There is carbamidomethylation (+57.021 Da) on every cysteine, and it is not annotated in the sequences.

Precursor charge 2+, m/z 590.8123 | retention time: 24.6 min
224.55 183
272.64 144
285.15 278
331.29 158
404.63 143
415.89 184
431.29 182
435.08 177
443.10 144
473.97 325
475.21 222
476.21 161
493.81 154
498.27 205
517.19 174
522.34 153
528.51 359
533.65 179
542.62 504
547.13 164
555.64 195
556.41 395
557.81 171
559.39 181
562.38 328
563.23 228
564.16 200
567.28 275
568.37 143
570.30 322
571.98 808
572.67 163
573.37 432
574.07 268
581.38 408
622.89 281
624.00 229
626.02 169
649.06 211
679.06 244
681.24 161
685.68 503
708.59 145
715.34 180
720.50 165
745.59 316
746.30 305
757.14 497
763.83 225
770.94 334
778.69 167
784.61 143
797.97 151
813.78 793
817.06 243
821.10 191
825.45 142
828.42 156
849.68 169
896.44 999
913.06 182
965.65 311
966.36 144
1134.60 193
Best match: NAVGYQIYPR
How sure: 90%
Lower-ranked matches: nothing close
Modifications: none
Formula: C54H81N15O15
Calculated mass: 1179.6037 Da
Explained intensity: 14%
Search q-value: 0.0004
Protein match: Alpha-amylase (C8U37_104103, A0A2T5INQ2)
Matched peaks:
y7: 896.44
parent-18^2: 581.38
b7: 746.30
b3: 285.15
y8^2: 498.27
y3: 435.08

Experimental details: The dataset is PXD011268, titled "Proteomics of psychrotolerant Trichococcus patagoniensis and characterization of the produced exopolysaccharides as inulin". Sample source (organism): Trichococcus patagoniensis. Digestion: trypsin. Instrument: LTQ Orbitrap, CID. Fragments were measured at unit resolution, so match them within 0.5 m/z.